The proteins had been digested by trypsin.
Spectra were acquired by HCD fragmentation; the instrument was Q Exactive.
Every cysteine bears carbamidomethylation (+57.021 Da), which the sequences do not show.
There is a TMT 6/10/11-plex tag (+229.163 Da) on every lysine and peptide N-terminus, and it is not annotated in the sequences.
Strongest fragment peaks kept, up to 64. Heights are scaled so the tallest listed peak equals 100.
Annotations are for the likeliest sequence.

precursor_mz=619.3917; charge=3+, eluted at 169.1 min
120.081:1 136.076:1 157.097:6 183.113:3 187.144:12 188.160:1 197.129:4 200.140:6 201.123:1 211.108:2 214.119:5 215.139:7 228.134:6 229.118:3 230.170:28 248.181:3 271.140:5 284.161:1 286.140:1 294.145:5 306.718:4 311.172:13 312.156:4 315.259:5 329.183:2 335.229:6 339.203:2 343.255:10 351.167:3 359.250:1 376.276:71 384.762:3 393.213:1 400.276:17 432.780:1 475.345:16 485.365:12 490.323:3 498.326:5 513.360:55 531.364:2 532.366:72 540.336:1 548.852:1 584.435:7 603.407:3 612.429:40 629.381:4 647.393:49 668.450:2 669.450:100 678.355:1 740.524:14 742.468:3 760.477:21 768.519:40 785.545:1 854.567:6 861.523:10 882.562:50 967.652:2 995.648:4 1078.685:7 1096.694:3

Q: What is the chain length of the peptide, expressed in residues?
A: A total of 14 residues.

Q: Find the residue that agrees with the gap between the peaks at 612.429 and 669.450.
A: The two peaks differ by 57.021; this matches glycine (G), residue mass 57.021.

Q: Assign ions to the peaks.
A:
b5 669.450
y3 532.366
y1 376.276
b3 513.360
b7 882.562
y4 647.393
b4 612.429
b6 768.519
cleaved tag 230.170
y5 760.477
b2 400.276
y2 475.345
a6 740.524
int. NLT-H2O 311.172
int. LT-CO 187.144
a3 485.365
b1 343.255
y6 861.523
a4 584.435
b9-H2O 1078.685
int. LT 215.139
a7 854.567
int. NL-CO 200.140
int. NL 228.134
int. VG 157.097
int. GVN 271.140
a1 315.259
int. VN 214.119
b8 995.648
y4-H2O 629.381
int. LT-H2O 197.129
y5-H2O 742.468
b9 1096.694
int. LD 229.118
int. NLT 329.183
a8 967.652
y1-NH3 359.250
int. LD-CO 201.123
int. LDG 286.140

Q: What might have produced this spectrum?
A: LGLVGVNLTLDGVK (high, 99%)

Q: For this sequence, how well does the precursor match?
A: Theory gives m/z 619.3922; the error is then -0.8 ppm.